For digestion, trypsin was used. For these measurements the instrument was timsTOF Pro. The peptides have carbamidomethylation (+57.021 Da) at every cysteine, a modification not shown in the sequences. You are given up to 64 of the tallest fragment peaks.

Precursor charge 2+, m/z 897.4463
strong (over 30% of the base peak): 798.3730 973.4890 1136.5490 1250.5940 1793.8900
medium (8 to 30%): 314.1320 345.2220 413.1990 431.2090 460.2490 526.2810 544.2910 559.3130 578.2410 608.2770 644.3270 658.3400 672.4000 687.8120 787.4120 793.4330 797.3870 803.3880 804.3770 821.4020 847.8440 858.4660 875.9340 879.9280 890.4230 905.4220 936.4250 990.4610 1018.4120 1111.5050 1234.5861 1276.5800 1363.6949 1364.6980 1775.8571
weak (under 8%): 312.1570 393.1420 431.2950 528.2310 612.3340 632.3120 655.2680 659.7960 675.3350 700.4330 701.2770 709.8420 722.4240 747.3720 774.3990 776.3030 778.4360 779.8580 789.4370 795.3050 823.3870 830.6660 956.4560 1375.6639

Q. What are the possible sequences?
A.
1. TVETINYDADIVDVAR (0.99)

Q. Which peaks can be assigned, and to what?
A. 345.2220 = y3+, 460.2490 = y4+, 559.3130 = y5+, 672.4000 = y6+, 858.4660 = y8+, 973.4890 = y9+, 1136.5490 = y10+, 1250.5940 = y11+, 1363.6949 = y12+, 797.3870 = y14++, 431.2090 = b4+, 544.2910 = b5+, 658.3400 = b6+, 821.4020 = b7+, 936.4250 = b8+, 956.4560 = y9-NH3+, 312.1570 = b3-H2O+, 413.1990 = b4-H2O+, 526.2810 = b5-H2O+, 803.3880 = b7-H2O+, 804.3770 = b7-NH3+, 1793.8900 = precursor+, 1364.6980 = y12+ iso1